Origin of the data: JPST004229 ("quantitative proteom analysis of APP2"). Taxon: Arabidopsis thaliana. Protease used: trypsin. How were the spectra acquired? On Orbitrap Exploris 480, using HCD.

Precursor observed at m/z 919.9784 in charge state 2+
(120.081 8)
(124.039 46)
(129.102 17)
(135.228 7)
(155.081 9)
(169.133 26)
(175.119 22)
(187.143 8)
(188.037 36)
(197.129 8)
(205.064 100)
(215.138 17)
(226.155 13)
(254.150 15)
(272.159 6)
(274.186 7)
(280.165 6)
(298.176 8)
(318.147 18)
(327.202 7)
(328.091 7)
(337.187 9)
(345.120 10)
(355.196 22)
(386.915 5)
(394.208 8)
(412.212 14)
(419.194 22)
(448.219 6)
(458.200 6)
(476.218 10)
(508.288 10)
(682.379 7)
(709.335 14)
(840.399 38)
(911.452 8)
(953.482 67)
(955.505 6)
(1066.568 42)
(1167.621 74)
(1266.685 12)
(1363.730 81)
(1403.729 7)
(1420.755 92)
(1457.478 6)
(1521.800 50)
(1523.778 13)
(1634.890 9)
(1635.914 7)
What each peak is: 205.064 [b2], 1420.755 [y12], 1363.730 [y11], 1167.621 [y9], 953.482 [y7], 1521.800 [y13], 1066.568 [y8], 840.399 [y6], 169.133 [internal-PV-CO], 419.194 [b4], 175.119 [y1], 355.196 [b4-CH4SO], 318.147 [b3], 215.138 [internal-LT], 254.150 [b3-CH4SO], 709.335 [y5-NH3], 1266.685 [y10], 476.218 [b5], 508.288 [y4], 155.081 [internal-GP], 1634.890 [y14], 911.452 [parent-NH3++], 197.129 [internal-PV], 298.176 [internal-PVT], 187.143 [internal-LT-CO], 120.081 [F immonium], 682.379 [y11++], 274.186 [y2], 1403.729 [y12-NH3], 272.159 [internal-LTG], 280.165 [internal-PVT-H2O], 448.219 [a5]
Proposed sequence: GM(ox)LTGPVTILNW(diox)SFVR
Certainty: 90%
Could also be: none found
Chemical formula: C83H131N21O24S
Calculated mass: 1837.9397 Da
Backbone bonds with an ion: 12 of 15
Neutral mass: 1837.942 Da